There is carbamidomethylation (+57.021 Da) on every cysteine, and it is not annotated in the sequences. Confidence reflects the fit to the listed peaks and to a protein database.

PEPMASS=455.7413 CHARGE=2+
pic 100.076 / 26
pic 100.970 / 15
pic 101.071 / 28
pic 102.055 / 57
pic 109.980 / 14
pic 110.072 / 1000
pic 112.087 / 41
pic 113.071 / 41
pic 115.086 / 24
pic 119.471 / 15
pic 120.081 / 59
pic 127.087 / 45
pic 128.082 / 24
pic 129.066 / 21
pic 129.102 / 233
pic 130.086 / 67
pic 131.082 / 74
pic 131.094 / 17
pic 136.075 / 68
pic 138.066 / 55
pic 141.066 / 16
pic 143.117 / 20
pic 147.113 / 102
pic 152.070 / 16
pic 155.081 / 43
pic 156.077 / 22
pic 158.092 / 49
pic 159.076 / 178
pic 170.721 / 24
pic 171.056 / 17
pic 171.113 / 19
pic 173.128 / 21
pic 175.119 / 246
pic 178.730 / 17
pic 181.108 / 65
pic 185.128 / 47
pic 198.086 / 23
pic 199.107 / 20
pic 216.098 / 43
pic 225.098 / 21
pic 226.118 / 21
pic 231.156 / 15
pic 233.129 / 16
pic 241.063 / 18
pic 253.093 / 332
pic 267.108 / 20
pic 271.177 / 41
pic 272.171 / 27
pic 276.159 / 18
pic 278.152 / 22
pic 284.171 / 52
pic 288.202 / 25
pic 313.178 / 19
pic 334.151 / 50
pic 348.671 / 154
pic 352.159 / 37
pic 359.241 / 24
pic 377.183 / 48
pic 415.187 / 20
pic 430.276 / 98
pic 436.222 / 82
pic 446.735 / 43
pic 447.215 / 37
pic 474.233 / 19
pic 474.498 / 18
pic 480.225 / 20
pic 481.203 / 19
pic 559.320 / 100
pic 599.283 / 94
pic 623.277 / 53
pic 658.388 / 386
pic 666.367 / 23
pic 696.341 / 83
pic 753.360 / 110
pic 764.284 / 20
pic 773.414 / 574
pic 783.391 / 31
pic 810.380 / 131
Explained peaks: 175.119 [y1 +R], 288.202 [y2 +L], 359.241 [y3 +A], 430.276 [y4 +A], 559.320 [y5 +E], 658.388 [y6 +V], 773.414 [y7 +D], 253.093 [b2 +HD], 352.159 [b3 +V], 481.203 [b4 +E], 623.277 [b6 +AA], 158.092 [y1-NH3], 271.177 [y2-NH3], 334.151 [b3-H2O], 225.098 [a2], 446.735 [precursor-H2O 2+], 185.128 [internal AL], 102.055 [immonium E], 110.072 [immonium H], 112.087 [immonium R-NH3]
Proposed sequence: HDVEAALR
Est. probability: 99%
Mods: none
Chemical formula: C38H63N13O13
Monoisotopic mass: 909.4668 Da
Mass error: +1.3 ppm
Intensity explained: 56%
Backbone bonds with an ion: 7 of 7
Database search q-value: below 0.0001
Protein: Ribonucleoside-diphosphate reductase (AXG93_1629s1110, A0A176WEY5)
Species: Marchantia polymorpha
Precursor neutral mass: 909.468 Da
Order taken from the database: none
Likely co-fragmented peptide: TGGPYGTMK (2+), giving 147.113 [y1], 159.076 [b2], 216.098 [b3], 278.152 [y2], 436.222 [y4], 599.283 [y5], 696.341 [y6], 753.360 [y7], 810.380 [y8]

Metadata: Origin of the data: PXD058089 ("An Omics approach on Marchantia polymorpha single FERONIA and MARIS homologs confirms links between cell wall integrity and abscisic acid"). The biological source of the sample is Marchantia polymorpha. The study compares Marchantia polymorpha knock-down mutants of the FERONIA homolog (Mpfer-1) and the MARIS homolog (Mpmri-1) with wild-type Tak-1 and Tak-2 by transcriptomics and proteomics. It asks how these cell wall integrity components regulate defense and abscisic acid responses. Recorded for this sample: run type: fraction series; material: thallus with rhizoids; pooled conditions: Tak-1, Tak-2, Mpfer-1, Mpmri-1; extract: strong cation exchange fractionation; fraction: SCX fraction 8. Proteins were subjected to digestion with trypsin. Setup: Q Exactive Plus, HCD.